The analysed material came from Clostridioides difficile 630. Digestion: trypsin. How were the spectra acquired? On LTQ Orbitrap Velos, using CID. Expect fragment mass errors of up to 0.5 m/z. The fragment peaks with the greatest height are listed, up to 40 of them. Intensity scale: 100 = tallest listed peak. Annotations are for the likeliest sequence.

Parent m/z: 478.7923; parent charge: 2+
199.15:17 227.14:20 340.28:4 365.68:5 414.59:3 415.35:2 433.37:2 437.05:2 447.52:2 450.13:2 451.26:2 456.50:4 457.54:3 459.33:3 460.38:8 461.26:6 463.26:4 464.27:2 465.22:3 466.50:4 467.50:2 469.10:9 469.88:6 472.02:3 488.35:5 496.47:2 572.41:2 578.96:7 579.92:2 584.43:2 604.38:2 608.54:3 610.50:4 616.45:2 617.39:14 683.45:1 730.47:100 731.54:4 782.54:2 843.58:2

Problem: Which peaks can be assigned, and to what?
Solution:
ion	m/z
y4	488.35
y5	617.39
y6	730.47
b2	227.14
b3	340.28
b6	683.45
b7	782.54
b4-18	451.26
a2	199.15
y6 isotope	731.54

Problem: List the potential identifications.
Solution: LILEDVVR (99%)

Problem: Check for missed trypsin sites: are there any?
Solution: No missed cleavages.

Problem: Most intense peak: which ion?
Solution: The identity of the m/z 730.47 peak is y6: the last 6 residues (LEDVVR), charge 1+.

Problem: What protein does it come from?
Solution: Xanthine dehydrogenase, molybdenum binding subunit (xdhA1, Q188E8), residues 90 to 97 (not unique: other genes encoding it, 1).

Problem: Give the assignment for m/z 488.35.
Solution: Ion y4 is the peak at m/z 488.35: the last 4 residues (DVVR), charge 1+.